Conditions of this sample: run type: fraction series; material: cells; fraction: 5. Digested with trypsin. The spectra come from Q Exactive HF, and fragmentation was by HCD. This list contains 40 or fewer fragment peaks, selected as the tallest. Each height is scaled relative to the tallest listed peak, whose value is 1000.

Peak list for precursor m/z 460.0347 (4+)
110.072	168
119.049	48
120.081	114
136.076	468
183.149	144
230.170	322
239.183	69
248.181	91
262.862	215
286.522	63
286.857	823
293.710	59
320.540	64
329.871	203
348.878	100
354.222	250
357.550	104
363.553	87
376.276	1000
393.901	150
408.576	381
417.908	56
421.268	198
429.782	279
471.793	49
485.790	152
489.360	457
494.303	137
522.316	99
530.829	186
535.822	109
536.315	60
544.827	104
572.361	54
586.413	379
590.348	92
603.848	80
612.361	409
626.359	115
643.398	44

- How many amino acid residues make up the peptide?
  Length: 9 residues.

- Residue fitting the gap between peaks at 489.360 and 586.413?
  The gap is 97.053, which matches proline (P), residue mass 97.053.

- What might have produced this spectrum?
  (+229.16)-RK(+229.16)DETYPIK(+229.16)
Est. probability: 99%
Alternative assignments: none found

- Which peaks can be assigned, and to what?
  y1+ 376.276, y2+ 489.360, y3+ 586.413, y3++ 293.710, b3++ 429.782, b3+++ 286.857, b4++ 494.303, b4+++ 329.871, b5++ 544.827, b5+++ 363.553, b6++ 626.359, b6+++ 417.908, b3-NH3++ 421.268, b4-NH3++ 485.790, b5-H2O++ 535.822, b5-NH3++ 536.315, imm. Y 136.076, whole tag 230.170